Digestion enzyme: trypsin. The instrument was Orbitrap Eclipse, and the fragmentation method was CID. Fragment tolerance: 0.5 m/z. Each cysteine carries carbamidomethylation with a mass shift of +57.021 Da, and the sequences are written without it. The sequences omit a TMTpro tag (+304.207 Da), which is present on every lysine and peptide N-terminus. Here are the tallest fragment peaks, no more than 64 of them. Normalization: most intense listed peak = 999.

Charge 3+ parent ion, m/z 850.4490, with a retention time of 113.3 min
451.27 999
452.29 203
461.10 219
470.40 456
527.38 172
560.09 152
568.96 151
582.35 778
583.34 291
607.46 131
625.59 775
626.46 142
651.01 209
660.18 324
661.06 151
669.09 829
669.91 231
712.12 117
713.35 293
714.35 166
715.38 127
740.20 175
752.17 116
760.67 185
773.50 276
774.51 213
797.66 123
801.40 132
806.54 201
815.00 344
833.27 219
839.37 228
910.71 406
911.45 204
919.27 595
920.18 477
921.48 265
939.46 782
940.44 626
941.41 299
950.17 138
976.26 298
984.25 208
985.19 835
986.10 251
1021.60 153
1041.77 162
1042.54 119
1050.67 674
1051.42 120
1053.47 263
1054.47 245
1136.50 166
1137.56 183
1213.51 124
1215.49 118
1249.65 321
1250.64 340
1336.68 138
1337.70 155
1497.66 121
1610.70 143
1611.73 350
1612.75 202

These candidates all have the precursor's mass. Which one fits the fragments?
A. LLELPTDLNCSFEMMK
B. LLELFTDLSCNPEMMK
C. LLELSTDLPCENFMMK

The answer is B. Looking at matched b and y ions, we get 5 for A, 19 for B and 5 for C.

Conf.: 99%
What each peak is:
y1: 451.27
y2: 582.35
y3: 713.35
y5: 939.46
y5²⁺: 470.40
y6: 1053.47
y6²⁺: 527.38
y7: 1213.51
y7²⁺: 607.46
y8²⁺: 651.01
b4: 773.50
b6: 1021.60
b7: 1136.50
b7²⁺: 568.96
b8: 1249.65
b8²⁺: 625.59
b9: 1336.68
b9²⁺: 669.09
b11: 1610.70
b13²⁺: 919.27
y5-H2O: 921.48
y1 isotope: 452.29
y2 isotope: 583.34
y3 isotope: 714.35